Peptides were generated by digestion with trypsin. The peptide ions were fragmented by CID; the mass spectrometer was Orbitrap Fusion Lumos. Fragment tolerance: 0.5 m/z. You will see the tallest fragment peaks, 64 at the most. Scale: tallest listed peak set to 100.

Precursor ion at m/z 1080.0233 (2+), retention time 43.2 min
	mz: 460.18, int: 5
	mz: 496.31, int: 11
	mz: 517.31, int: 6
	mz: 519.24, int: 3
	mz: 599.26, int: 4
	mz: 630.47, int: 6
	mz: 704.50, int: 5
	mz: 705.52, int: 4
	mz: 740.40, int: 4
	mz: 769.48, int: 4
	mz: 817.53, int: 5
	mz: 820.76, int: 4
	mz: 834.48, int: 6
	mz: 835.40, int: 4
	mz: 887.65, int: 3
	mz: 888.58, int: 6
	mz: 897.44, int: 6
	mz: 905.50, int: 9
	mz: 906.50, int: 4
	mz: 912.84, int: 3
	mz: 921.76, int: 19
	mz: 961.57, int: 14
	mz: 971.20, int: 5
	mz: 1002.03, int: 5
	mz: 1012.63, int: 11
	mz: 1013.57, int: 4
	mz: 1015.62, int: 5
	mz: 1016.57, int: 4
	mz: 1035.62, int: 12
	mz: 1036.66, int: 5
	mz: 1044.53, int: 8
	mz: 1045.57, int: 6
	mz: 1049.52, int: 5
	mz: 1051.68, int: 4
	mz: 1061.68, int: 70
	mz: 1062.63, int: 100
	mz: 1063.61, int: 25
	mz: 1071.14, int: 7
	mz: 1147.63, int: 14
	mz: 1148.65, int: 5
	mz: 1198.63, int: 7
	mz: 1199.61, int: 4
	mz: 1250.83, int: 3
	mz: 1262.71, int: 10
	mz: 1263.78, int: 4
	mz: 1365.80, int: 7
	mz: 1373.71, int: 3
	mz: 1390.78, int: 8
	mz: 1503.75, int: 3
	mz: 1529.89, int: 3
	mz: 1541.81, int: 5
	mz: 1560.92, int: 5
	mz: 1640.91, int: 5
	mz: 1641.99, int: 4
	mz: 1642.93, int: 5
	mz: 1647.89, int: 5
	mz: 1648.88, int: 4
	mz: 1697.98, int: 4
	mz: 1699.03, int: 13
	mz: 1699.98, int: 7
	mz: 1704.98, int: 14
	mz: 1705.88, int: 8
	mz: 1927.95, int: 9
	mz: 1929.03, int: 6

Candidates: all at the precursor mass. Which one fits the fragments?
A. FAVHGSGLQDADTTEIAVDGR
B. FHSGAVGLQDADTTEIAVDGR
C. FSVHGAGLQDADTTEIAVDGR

A.

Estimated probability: 0.99
Ions assigned: y(5) (517.31); y(6) (630.47); y(9) (961.57); y(11) (1147.63); y(12) (1262.71); y(13) (1390.78); y(14) (1503.75); y(15) (1560.92); y(16) (1647.89); y(17) (1704.98); y(18)(2+) (921.76); y(19)(2+) (971.20); b(6) (599.26); b(8) (769.48); b(9) (897.44); b(10) (1012.63); b(12) (1198.63); b(15) (1529.89); b(16) (1642.93); b(19) (1927.95); y(13)-NH3 (1373.71); precursor-H2O(2+) (1071.14); b(10) 13C (1013.57); y(11) 13C (1148.65); b(12) 13C (1199.61); y(12) 13C (1263.78); y(16) 13C (1648.88); y(17) 13C (1705.88); b(19) 13C (1929.03)